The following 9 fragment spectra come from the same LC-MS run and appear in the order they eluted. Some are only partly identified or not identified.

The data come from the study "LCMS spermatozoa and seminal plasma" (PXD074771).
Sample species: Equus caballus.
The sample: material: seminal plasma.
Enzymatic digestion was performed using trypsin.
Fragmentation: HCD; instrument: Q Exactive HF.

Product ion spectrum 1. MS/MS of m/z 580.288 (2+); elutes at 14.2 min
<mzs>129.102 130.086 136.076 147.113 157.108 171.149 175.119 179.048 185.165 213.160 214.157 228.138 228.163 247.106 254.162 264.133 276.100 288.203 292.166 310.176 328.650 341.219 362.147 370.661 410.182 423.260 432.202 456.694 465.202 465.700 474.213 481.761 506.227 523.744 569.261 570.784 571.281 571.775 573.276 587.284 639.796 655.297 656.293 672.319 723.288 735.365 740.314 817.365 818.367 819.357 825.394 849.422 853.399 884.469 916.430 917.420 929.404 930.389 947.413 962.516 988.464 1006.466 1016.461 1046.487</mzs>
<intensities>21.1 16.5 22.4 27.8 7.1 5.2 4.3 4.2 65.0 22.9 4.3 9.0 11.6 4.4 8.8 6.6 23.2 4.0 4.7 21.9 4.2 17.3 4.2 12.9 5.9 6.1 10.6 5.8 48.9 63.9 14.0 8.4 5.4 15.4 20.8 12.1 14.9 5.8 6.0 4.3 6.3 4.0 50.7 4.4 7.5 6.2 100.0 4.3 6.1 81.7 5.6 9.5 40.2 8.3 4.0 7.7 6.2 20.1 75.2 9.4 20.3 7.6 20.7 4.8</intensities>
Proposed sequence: LVQYSHRPC[Carbamidomethyl], probability 99%
Interpreted peaks: 179.05 = y1 | 276.10 = y2 | 432.20 = y3 | 569.26 = y4 | 656.29 = y5 | 328.65 = y5(2+) | 819.36 = y6 | 410.18 = y6(2+) | 947.41 = y7 | 474.21 = y7(2+) | 1046.49 = y8 | 523.74 = y8(2+) | 213.16 = b2 | 341.22 = b3 | 884.47 = b7 | 929.40 = y7-18 | 930.39 = y7-17 | 465.20 = y7-18(2+) | 465.70 = y7-17(2+) | 185.17 = a2 | 571.28 = p-18(2+) | 571.78 = p-17(2+) | 254.16 = int. RP | 136.08 = Y immonium

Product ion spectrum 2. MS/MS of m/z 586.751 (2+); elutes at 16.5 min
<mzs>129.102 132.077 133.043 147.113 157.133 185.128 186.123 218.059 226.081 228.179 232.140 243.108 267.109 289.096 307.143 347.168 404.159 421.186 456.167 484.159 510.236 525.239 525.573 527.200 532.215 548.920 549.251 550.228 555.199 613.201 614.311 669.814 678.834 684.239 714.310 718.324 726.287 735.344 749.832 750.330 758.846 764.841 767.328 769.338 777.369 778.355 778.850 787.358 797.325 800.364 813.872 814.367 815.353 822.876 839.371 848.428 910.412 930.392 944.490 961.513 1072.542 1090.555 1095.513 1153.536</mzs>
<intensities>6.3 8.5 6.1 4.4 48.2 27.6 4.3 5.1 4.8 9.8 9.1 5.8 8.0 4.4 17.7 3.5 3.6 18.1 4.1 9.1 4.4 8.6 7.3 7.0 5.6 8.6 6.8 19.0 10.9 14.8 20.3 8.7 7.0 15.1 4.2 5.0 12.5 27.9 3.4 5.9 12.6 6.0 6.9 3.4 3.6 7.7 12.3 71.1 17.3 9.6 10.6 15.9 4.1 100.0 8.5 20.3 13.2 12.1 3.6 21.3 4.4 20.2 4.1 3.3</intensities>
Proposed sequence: NQYEQYN[Deamidated]GR, probability 70% or other, probability 30%
Interpreted peaks: 232.14 = y2 | 347.17 = y3 | 510.24 = y4 | 767.33 = y6 | 930.39 = y7 | 243.11 = b2 | 226.08 = b2-17

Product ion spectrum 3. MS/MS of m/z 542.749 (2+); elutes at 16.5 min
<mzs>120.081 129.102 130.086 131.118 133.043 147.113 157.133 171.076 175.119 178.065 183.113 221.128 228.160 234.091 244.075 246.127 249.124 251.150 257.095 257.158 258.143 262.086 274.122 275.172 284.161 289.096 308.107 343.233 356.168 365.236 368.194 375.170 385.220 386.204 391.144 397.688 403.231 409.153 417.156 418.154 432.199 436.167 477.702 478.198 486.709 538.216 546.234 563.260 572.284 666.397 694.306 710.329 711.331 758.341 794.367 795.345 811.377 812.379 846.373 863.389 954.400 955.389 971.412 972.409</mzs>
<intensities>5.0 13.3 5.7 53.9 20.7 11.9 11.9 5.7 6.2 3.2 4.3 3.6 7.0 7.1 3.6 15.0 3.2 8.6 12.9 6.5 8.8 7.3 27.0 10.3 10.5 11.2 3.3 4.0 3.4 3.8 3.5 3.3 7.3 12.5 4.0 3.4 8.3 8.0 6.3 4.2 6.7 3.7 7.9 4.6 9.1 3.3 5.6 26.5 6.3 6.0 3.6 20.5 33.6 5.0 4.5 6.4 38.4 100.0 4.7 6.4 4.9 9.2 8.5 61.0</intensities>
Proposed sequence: IC[Carbamidomethyl]TFC[Carbamidomethyl]QQK, probability 99%
Interpreted peaks: 147.11 = y1 | 275.17 = y2 | 403.23 = y3 | 563.26 = y4 | 710.33 = y5 | 811.38 = y6 | 971.41 = y7 | 274.12 = b2 | 375.17 = b3 | 129.10 = y1-18 | 130.09 = y1-17 | 258.14 = y2-17 | 385.22 = y3-18 | 386.20 = y3-17 | 546.23 = y4-17 | 246.13 = a2 | 391.14 = int. C[Carbamidomethyl]TF-18 | 409.15 = int. C[Carbamidomethyl]TF | 417.16 = int. C[Carbamidomethyl]QQ | 436.17 = int. FC[Carbamidomethyl]Q | 120.08 = F immonium | 133.04 = C(cam) immonium

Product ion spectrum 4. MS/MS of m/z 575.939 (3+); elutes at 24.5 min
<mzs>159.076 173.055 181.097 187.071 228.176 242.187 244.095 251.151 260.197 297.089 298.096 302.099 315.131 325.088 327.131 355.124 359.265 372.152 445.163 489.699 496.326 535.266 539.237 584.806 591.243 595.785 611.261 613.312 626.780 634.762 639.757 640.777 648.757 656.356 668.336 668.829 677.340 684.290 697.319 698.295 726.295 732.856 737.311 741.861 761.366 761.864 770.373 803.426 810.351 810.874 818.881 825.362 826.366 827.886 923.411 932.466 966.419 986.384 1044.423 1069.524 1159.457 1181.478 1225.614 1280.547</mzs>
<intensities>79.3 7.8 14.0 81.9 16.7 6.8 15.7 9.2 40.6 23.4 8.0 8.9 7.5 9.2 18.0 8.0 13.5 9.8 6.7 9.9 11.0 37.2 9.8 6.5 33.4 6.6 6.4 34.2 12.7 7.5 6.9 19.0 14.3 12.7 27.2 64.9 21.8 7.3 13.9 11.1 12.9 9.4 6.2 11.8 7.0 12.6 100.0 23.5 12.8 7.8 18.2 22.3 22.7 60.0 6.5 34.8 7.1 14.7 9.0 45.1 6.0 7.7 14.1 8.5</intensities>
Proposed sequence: ADGEQGVHEFC[Carbamidomethyl]HVLK, probability 99%
Interpreted peaks: 260.20 = y2 | 359.27 = y3 | 496.33 = y4 | 656.36 = y5 | 803.43 = y6 | 932.47 = y7 | 1069.52 = y8 | 535.27 = y8(2+) | 584.81 = y9(2+) | 1225.61 = y10 | 613.31 = y10(2+) | 677.34 = y11(2+) | 741.86 = y12(2+) | 770.37 = y13(2+) | 827.89 = y14(2+) | 187.07 = b2 | 244.10 = b3 | 242.19 = y2-18 | 668.34 = y11-18(2+) | 668.83 = y11-17(2+) | 732.86 = y12-18(2+) | 761.37 = y13-18(2+) | 761.86 = y13-17(2+) | 818.88 = y14-18(2+) | 355.12 = b4-18 | 159.08 = a2 | 173.06 = int. DG | 298.10 = int. C[Carbamidomethyl]H | 302.10 = int. DGE | 315.13 = int. GEQ | 372.15 = int. GEQG | 445.16 = int. FC[Carbamidomethyl]H

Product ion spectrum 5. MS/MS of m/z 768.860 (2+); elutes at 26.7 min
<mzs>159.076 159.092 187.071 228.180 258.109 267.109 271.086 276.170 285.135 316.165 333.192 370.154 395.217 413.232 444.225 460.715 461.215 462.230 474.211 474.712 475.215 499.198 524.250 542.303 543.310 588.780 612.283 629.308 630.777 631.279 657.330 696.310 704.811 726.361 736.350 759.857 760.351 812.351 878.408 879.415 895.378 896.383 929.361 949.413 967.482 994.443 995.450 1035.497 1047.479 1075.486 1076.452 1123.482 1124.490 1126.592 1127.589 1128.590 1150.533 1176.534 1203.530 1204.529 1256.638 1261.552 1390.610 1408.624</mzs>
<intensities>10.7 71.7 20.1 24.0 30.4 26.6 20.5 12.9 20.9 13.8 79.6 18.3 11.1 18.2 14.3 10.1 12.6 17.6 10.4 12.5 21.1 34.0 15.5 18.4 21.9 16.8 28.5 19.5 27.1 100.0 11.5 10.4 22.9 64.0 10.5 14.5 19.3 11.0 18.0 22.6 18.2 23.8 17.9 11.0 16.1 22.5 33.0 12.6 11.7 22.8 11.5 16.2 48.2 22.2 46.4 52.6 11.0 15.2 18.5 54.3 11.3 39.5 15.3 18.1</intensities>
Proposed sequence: KFHEVC[Carbamidomethyl]SWEWK selected as M+1, probability 99%
Interpreted peaks: 333.19 = y2 | 462.23 = y3 | 895.38 = y6 | 994.44 = y7 | 1123.48 = y8 | 630.78 = y9(2+) | 276.17 = b2 | 413.23 = b3 | 1203.53 = b9 | 316.17 = y2-17 | 444.23 = y3-18 | 631.28 = y4-17 | 1390.61 = y10-17 | 395.22 = b3-18 | 759.86 = p-17(2+) | 159.09 = W immonium | 896.38 = y6 M+1 | 995.45 = y7 M+1 | 1124.49 = y8 M+1 | 1204.53 = b9 M+1

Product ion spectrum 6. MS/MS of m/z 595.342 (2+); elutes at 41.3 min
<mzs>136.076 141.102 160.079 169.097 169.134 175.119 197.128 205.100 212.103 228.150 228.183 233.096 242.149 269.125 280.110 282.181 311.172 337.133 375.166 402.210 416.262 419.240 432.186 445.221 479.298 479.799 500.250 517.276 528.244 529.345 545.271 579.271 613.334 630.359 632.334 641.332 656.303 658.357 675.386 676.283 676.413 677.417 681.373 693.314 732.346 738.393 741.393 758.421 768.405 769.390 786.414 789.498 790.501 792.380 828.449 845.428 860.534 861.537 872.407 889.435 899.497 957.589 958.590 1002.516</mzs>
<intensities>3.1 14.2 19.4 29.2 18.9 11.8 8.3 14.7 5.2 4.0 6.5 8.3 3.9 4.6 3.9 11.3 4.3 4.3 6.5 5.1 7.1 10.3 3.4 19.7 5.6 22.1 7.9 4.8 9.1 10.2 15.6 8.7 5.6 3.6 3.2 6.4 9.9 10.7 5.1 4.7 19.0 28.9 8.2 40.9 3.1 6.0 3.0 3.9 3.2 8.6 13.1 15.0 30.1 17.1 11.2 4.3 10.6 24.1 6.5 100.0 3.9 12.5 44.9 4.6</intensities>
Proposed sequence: MTPALFLLQR, probability 90%
Interpreted peaks: 175.12 = y1 | 416.26 = y3 | 529.35 = y4 | 676.41 = y5 | 789.50 = y6 | 860.53 = y7 | 957.59 = y8 | 479.30 = y8(2+) | 233.10 = b2 | 205.10 = a2

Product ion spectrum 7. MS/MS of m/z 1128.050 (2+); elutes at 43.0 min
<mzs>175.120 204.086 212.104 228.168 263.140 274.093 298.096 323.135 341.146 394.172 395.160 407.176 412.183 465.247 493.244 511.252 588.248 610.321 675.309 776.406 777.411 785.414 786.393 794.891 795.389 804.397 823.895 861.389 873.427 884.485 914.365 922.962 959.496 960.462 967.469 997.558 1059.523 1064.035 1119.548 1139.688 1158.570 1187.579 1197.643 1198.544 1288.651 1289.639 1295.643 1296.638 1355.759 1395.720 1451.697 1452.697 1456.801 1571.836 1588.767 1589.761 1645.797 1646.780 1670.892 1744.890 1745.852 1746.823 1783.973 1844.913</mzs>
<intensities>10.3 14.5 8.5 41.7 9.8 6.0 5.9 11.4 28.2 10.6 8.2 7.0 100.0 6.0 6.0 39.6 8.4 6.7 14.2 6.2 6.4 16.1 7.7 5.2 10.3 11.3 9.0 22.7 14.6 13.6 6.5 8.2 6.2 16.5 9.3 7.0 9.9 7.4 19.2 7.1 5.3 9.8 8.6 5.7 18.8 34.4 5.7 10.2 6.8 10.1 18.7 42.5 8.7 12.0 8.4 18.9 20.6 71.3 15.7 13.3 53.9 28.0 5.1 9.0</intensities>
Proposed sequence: [Formyl]-TPNAVVGHYTQVVWYSSYR, probability 75% or T[Formyl]PNAVVGHYTQVVWYSSYR, probability 10% or other, probability 15%
Localization is not certain.
Interpreted peaks, assuming the first: 175.12 = y1 | 675.31 = y5 | 861.39 = y6 | 960.46 = y7 | 1059.52 = y8 | 1187.58 = y9 | 1288.65 = y10 | 1451.70 = y11 | 1588.77 = y12 | 794.89 = y12(2+) | 1645.80 = y13 | 341.15 = b3 | 412.18 = b4 | 511.25 = b5 | 610.32 = b6 | 804.40 = b8 | 967.47 = b9 | 1295.64 = b12 | 323.14 = b3-18 | 394.17 = b4-18 | 395.16 = b4-17 | 493.24 = b5-18 | 786.39 = b8-18 | 776.41 = a8 | 1119.55 = p-17(2+) | 212.10 = int. PN

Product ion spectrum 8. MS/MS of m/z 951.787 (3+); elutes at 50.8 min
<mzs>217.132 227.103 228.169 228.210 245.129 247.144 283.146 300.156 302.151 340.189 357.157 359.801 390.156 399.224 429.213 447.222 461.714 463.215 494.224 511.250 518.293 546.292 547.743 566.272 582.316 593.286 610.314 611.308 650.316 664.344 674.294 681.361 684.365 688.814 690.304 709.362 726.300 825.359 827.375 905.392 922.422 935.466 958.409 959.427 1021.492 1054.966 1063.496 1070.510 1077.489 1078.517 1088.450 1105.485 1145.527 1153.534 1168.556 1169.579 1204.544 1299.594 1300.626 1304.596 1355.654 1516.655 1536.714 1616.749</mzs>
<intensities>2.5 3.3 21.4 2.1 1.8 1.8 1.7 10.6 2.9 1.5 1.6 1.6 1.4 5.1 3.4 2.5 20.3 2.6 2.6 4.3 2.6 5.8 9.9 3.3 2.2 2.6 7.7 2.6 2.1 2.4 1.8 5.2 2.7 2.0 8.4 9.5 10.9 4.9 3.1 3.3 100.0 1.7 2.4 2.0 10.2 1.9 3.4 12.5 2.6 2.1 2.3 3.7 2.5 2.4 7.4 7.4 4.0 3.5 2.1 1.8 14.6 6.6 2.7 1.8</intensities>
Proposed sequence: GLEVFYP[Oxidation]ELGNVGC[Carbamidomethyl]MFVPVC[Carbamidomethyl]NNYR selected as M+3, probability 55% or GLEVFYPELGNVGC[Carbamidomethyl]M[Oxidation]FVPVC[Carbamidomethyl]NNYR selected as M+3, probability 30% or other, probability 15%
Localization is not certain.
Interpreted peaks, assuming the first: 566.27 = y4 | 726.30 = y5 | 825.36 = y6 | 922.42 = y7 | 461.71 = y7(2+) | 1021.49 = y8 | 511.25 = y8(2+) | 1168.56 = y9 | 1299.59 = y10 | 1516.66 = y12 | 300.16 = b3 | 399.22 = b4 | 546.29 = b5 | 709.36 = b6 | 905.39 = y7-17 | 681.36 = a6 | 247.14 = int. VF | 357.16 = int. PVC[Carbamidomethyl]

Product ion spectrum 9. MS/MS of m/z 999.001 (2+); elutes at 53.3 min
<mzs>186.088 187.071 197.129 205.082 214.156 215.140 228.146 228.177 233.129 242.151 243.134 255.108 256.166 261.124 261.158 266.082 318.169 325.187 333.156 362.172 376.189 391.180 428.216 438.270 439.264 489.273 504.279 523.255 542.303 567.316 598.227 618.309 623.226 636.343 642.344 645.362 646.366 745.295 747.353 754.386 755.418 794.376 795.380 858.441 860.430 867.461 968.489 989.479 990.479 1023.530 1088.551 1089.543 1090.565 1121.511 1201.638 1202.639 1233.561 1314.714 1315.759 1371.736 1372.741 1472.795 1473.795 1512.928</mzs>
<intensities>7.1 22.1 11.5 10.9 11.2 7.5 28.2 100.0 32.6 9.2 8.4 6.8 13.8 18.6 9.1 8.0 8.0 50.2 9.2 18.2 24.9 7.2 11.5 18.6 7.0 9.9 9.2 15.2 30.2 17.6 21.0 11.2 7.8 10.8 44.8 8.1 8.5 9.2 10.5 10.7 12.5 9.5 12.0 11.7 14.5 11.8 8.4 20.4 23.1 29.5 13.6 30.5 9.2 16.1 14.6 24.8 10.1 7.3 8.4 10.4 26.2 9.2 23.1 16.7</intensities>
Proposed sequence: FDPYTGLLVELENLDEK selected as M+2, probability 90%
Interpreted peaks: 391.18 = y3 | 618.31 = y5 | 747.35 = y6 | 860.43 = y7 | 989.48 = y8 | 1088.55 = y9 | 1201.64 = y10 | 1314.71 = y11 | 1371.74 = y12 | 1472.80 = y13 | 794.38 = b7 | 858.44 = y15-17(2+) | 795.38 = b7 M+1 | 990.48 = y8 M+1 | 1202.64 = y10 M+1 | 1372.74 = y12 M+1 | 1473.80 = y13 M+1